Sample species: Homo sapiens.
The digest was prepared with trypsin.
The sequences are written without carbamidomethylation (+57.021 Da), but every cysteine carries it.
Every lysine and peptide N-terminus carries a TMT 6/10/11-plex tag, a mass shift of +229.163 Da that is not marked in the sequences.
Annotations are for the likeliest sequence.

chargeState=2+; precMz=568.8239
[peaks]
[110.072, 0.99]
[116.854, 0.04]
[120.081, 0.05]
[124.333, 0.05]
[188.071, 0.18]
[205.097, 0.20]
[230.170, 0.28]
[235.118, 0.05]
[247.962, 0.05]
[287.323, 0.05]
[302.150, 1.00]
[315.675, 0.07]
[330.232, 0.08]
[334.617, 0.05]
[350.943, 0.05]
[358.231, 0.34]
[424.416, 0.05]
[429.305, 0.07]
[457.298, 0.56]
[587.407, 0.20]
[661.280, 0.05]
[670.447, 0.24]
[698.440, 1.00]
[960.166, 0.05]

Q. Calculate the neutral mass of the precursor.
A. The value is 1135.633 Da, the product of (m/z − 1.00728) and 2.

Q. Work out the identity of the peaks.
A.
302.150 → y2
698.440 → b4
110.072 → imm H
457.298 → b2
358.231 → b1
230.170 → intact tag
670.447 → a4
205.097 → y1
330.232 → a1
429.305 → a2
235.118 → HP internal

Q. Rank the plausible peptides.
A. QVLQHPW, 0.98

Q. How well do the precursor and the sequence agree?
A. Computed m/z 568.8243, giving -0.8 ppm error.

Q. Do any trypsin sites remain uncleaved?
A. The peptide contains none.

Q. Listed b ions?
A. b1, b2 and b4.

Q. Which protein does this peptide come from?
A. MAP kinase-interacting serine/threonine-protein kinase 2 (MKNK2, Q9HBH9), residues 361 to 367 (not unique: other genes encoding it, 3).